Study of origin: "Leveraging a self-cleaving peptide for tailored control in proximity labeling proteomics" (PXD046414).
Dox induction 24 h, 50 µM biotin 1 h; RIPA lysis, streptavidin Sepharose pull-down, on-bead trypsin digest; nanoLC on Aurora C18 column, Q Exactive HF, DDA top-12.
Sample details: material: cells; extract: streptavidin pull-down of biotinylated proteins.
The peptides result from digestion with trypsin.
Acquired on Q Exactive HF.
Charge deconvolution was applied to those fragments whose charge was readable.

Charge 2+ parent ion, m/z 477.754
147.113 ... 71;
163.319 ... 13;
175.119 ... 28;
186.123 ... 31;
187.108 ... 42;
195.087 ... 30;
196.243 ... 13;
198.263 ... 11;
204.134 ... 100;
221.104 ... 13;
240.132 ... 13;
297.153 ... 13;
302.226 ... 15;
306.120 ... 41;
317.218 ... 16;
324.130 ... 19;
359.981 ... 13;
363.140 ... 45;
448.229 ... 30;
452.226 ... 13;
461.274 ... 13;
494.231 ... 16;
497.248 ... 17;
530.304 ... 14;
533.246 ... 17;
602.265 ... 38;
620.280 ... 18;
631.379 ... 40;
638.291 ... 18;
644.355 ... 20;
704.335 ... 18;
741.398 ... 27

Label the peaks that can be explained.
y1 +K = 147.113, y2 +G = 204.134, y3 +L = 317.218, y5 +GS = 461.274, y7 +GL = 631.379, b3 +EGH = 324.130, b5 +GL = 494.231, b7 +GS = 638.291, y2-H2O = 186.123, y2-NH3 = 187.108, b3-H2O = 306.120, b4-H2O = 363.140, b6-H2O = 533.246, b7-H2O = 620.280, int. GH = 195.087

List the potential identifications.
#1 EGHGLGSLGK, 99%